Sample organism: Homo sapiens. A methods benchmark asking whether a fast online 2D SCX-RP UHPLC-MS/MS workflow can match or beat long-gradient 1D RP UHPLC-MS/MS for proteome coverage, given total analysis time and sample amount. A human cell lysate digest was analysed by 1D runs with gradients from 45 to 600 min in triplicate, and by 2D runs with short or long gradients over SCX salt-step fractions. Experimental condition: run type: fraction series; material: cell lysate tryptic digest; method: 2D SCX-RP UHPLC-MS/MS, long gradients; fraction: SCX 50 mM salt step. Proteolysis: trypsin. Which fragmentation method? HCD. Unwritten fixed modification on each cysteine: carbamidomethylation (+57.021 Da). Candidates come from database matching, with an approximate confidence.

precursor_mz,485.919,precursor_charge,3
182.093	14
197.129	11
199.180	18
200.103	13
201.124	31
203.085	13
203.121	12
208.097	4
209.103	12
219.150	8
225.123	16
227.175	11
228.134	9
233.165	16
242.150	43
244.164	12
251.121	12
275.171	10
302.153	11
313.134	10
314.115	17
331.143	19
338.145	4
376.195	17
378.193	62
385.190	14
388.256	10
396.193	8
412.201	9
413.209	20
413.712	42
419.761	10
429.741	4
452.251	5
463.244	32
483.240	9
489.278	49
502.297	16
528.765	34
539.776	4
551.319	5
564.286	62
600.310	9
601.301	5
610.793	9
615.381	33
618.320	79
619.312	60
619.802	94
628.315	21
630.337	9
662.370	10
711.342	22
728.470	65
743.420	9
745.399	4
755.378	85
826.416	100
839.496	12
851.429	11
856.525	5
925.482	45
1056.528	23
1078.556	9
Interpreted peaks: 376.195 [y3] | 489.278 [y4] | 618.320 [y5] | 755.378 [y6] | 378.193 [y6++] | 826.416 [y7] | 413.712 [y7++] | 925.482 [y8] | 463.244 [y8++] | 1056.528 [y9] | 528.765 [y9++] | 564.286 [y10++] | 628.315 [y11++] | 201.124 [b2] | 600.310 [y5-H2O] | 601.301 [y5-NH3] | 619.312 [y11-H2O++] | 619.802 [y11-NH3++] | 200.103 [internal QA] | 203.085 [internal AM] | 209.103 [internal AH] | 242.150 [internal LQ] | 302.153 [internal AMV] | 331.143 [internal QAM] | 338.145 [internal AHE]
Hits:
- SLQAMVAHELSNR (confidence 99%)
Elemental formula: C60H102N20O20S | Cleavages seen: 9 of 12 | From protein: Ceramide-1-phosphate transfer protein (CPTP, Q5TA50) | Protein's organism: Homo sapiens | Observed mass: 1454.735 Da